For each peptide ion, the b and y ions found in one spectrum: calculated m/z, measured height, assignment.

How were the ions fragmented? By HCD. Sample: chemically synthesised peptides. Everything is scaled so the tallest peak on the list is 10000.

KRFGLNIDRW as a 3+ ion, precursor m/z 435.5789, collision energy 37
205.097 <1200> y1
245.150 <900> b4(2+)
285.203 <600> b2
301.692 <600> b5(2+)
358.714 <300> b6(2+)
361.198 <7300> y2
415.256 <400> b7(2+)
432.272 <200> b3
476.225 <10000> y3
489.293 <2500> b4
588.817 <600> y9(2+)
589.309 <6001> y4
602.377 <2800> b5
703.352 <3101> y5
716.420 <1801> b6
816.436 <200> y6

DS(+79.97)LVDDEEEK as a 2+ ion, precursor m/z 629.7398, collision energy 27
147.113 <500> y1
276.155 <900> y2
283.033 <500> b2
396.117 <300> b3
405.198 <400> y3
432.185 <200> y7(2+)
495.185 <100> b4
534.241 <700> y4
649.268 <1500> y5
764.294 <10000> y6
863.363 <8599> y7
976.447 <700> y8

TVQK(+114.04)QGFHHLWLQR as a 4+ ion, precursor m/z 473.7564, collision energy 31
175.119 <2000> y1
201.123 <5098> b2
303.178 <1899> y2
329.182 <500> b3
358.216 <300> y5(2+)
416.262 <5298> y3
426.746 <5098> y6(2+)
495.275 <4299> y7(2+)
521.948 <1500> y11(3+)
564.634 <1700> y12(3+)
568.809 <1200> y8(2+)
571.320 <500> b4
589.297 <600> b9(2+)
597.320 <9800> y9(2+)
597.657 <800> y13(3+)
602.341 <10000> y4
661.349 <3301> y10(2+)
715.425 <7402> y5
782.418 <2300> y11(2+)
852.484 <5400> y6
989.543 <600> y7

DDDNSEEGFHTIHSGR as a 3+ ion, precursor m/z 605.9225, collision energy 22
228.619 <300> y4(2+)
231.061 <5200> b2
319.172 <300> y3
335.685 <400> y6(2+)
346.088 <2500> b3
404.215 <700> y7(2+)
456.231 <700> y4
460.131 <1400> b4
477.749 <400> y8(2+)
506.260 <3301> y9(2+)
547.163 <1300> b5
569.315 <300> y5
570.781 <3799> y10(2+)
624.226 <100> b11(2+)
635.302 <6001> y11(2+)
676.206 <200> b6
678.818 <10000> y12(2+)
735.840 <6299> y13(2+)
749.297 <100> b13(2+)
793.353 <10000> y14(2+)
805.248 <300> b7
807.422 <200> y7
850.867 <300> y15(2+)
1146.397 <100> b10

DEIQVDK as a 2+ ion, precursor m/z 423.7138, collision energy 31
147.113 <4099> y1
245.077 <10000> b2
245.137 <200> y4(2+)
262.140 <6802> y2
301.679 <400> y5(2+)
358.161 <600> b3
361.208 <7402> y3
489.267 <5298> y4
602.351 <9800> y5
731.393 <400> y6